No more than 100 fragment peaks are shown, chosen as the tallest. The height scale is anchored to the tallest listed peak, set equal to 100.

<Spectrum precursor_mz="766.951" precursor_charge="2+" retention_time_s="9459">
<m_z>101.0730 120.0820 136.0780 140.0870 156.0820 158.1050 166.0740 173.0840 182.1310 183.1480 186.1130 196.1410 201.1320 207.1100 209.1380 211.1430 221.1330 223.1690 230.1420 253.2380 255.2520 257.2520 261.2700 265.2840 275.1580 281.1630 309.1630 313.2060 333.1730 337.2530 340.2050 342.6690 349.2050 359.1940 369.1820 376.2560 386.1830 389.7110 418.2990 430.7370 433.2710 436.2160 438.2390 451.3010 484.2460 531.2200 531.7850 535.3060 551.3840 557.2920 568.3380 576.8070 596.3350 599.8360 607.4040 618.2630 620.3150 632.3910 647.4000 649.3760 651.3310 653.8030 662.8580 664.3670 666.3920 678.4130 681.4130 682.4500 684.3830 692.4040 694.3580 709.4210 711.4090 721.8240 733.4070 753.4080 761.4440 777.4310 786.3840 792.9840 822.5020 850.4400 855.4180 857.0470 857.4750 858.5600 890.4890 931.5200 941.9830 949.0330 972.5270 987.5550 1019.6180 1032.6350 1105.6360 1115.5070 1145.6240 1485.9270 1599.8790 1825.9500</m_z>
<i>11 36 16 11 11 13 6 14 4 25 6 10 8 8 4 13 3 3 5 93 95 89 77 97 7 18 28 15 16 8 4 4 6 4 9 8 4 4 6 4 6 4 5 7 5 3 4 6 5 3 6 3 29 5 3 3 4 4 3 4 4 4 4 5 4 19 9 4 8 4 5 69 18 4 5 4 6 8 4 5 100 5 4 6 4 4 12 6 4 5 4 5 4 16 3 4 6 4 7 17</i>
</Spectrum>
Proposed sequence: [+304.2071]-AGYIIPLQGPSL
Confidence in the match: 0.95
PTMs: a TMTpro tag on the N-terminus; Formula: C66[13C]7H118N14[15N]2O19; Calculated monoisotopic mass: 1531.8935 Da; Share of listed intensity explained: 21%; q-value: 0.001; Precursor neutral mass: 1531.887 Da; Termini: one end was not made by the enzyme
What each peak is: immonium Y (136.0780), b1 (376.2560), b2 (433.2710), y5-NH3 (484.2460), a3 (568.3380), b3 (596.3350), b4 (709.4210), y7 (711.4090), b5 (822.5020), b7 (1032.6350)

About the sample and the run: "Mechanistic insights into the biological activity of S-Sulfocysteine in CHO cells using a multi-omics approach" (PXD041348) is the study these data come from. The biological material was derived from Cricetulus griseus. Experimental condition: run type: fraction series; strain: CHO-K1 GS; material: cells; extract: tryptic peptides, high pH reversed-phase fraction; fraction: fraction 3. Enzyme used for proteolysis: trypsin. Source instrument: timsTOF Pro.